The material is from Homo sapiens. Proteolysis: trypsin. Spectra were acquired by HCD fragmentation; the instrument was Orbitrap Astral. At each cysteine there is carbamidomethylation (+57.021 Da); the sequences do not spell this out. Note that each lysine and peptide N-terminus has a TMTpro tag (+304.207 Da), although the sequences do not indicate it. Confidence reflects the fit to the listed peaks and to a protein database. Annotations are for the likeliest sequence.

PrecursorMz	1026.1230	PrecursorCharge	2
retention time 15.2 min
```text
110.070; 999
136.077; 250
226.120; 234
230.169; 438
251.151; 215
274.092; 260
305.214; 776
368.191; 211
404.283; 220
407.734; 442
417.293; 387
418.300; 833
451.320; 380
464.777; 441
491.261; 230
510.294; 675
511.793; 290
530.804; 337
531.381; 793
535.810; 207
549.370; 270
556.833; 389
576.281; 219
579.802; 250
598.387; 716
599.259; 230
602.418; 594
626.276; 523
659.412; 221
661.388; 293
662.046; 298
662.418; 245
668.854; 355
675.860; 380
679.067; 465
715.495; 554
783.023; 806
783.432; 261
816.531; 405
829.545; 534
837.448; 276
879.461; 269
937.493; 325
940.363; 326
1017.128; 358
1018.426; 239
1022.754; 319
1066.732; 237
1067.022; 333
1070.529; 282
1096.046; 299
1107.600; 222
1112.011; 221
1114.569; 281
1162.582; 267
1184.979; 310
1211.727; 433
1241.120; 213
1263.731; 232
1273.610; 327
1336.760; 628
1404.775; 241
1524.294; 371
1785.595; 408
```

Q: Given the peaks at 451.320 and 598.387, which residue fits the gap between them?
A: Between the peaks lies a gap of 147.067, matching phenylalanine (F), for which the residue mass is 147.068.

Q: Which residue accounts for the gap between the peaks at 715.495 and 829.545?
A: A gap of 114.050 fits asparagine (N), residue mass 114.043.

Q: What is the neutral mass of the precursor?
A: M = (m/z − 1.00728) × 2 = 2050.231 Da.

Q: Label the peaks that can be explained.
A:
* 451.320 = y1
* 598.387 = y2
* 418.300 = b1
* 531.381 = b2
* 602.418 = b3
* 715.495 = b4
* 829.545 = b5
* 1211.727 = b9
* 305.214 = intact tag

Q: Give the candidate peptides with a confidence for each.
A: LLALNPDAVELFK
Certainty: 99%

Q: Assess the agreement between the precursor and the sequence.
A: A theoretical m/z of 1026.1235 puts the error at -0.4 ppm.

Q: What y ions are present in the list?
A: y1 and y2.

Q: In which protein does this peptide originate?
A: Ubiquitin-associated domain-containing protein 1 (UBAC1, Q9BSL1), residues 166 to 178.